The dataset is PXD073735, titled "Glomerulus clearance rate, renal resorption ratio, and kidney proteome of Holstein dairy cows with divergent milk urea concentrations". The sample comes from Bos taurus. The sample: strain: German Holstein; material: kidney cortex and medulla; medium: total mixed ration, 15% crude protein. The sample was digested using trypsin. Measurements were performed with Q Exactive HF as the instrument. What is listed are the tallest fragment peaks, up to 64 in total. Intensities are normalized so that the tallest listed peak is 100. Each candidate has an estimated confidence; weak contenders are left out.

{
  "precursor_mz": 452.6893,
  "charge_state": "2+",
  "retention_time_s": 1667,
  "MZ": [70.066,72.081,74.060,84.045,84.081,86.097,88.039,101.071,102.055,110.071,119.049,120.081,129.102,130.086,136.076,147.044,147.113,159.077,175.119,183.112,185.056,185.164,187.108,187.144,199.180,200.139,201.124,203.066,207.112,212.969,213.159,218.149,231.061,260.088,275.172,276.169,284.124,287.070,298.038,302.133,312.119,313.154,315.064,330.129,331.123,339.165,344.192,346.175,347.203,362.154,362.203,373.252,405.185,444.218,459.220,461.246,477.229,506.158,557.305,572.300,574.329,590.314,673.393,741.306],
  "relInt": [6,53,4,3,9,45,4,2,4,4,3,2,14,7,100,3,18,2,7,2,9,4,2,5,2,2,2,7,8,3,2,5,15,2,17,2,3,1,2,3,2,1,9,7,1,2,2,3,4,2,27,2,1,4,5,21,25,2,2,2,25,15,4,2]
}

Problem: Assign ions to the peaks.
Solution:
y1 147.113
y2 218.149
y3 275.172
y4 362.203
y5 477.229
y6 590.314
y7 741.306
b2 315.064
y1-18 129.102
y1-17 130.086
y2-18 200.139
y2-17 201.124
y4-18 344.192
y5-18 459.220
y6-18 572.300
y7-18^2+ 362.154
a2 287.070
int DS-18 185.056
int DS 203.066
int DSG 260.088
int DSGA 331.123
imm K-17 84.081
imm L/I 86.097
imm D 88.039
imm Y 136.076

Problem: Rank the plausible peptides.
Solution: YC(triox)LDSGAK
ID confidence: 0.90
Other contenders: none close

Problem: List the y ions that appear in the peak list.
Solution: y1, y2, y3, y4, y5, y6 and y7.

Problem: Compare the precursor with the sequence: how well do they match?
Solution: Against the calculated m/z of 452.6895, the error is -0.4 ppm.